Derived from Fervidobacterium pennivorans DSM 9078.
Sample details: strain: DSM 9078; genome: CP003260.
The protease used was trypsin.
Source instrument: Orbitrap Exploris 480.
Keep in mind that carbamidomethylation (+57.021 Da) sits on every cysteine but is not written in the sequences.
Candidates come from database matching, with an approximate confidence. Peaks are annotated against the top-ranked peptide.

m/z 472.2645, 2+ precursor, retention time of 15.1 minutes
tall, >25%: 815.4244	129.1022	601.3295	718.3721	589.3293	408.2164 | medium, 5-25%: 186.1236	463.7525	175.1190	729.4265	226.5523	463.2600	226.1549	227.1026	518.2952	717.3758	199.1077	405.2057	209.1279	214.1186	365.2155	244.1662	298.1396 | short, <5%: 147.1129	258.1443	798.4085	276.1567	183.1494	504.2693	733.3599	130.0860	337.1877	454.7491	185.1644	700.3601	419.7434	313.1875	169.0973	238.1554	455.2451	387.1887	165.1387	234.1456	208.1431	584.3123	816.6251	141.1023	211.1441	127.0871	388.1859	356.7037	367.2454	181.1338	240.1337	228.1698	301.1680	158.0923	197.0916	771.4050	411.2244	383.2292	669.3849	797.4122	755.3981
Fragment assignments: 175.1190 is y1; 405.2057 is y3; 518.2952 is y4; 589.3293 is y5; 718.3721 is y6; 815.4244 is y7; 408.2164 is y7++; 226.1549 is b2; 158.0923 is y1-NH3; 388.1859 is y3-NH3; 700.3601 is y6-H2O; 797.4122 is y7-H2O; 208.1431 is b2-H2O; 209.1279 is b2-NH3; 337.1877 is b3-H2O; 463.2600 is prec-H2O++; 463.7525 is prec-NH3++; 199.1077 is int. PE-CO; 227.1026 is int. PE; 298.1396 is int. PEA; 411.2244 is int. PEAL
ID: KPEALTER
P(correct): 99%
Elemental formula: C40H70N12O14
Calculated monoisotopic mass: 942.5134 Da
Precursor error: +1.1 ppm
Stretches of unproven order: T6-E7